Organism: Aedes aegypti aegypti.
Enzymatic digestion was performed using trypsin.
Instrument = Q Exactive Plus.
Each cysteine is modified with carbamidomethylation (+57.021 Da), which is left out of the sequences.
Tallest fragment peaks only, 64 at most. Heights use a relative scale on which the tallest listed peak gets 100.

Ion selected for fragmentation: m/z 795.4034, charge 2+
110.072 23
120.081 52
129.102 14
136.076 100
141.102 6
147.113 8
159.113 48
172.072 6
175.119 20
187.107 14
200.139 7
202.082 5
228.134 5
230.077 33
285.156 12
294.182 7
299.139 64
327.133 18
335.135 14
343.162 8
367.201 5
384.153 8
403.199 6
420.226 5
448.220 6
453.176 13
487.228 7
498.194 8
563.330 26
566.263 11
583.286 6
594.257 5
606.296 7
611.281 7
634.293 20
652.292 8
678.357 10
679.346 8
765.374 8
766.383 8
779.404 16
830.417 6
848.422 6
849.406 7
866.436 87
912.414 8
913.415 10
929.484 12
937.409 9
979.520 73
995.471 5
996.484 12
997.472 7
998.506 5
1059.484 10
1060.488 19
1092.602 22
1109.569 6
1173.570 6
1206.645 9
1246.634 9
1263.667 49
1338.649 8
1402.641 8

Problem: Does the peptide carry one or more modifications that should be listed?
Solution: No, none.

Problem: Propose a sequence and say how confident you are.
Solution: YYGNLLSTDQFLR
Match confidence: 0.99

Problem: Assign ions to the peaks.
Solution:
y1 +R 175.119
y4 +QFL 563.330
y5 +D 678.357
y6 +T 779.404
y7 +S 866.436
y8 +L 979.520
y9 +L 1092.602
y10 +N 1206.645
y11 +G 1263.667
b2 +YY 327.133
b3 +G 384.153
b4 +N 498.194
b5 +L 611.281
y7-H2O 848.422
y7-NH3 849.406
y11-NH3 1246.634
b5-NH3 594.257
a2 299.139
a5 583.286
internal GN 172.072
internal NL-CO 200.139
internal NL 228.134
internal GNL 285.156
internal YGN 335.135
internal YGNL 448.220
immonium F 120.081
immonium Y 136.076

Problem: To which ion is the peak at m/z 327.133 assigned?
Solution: m/z 327.133 is b2: the first 2 residues (YY), charge 1+.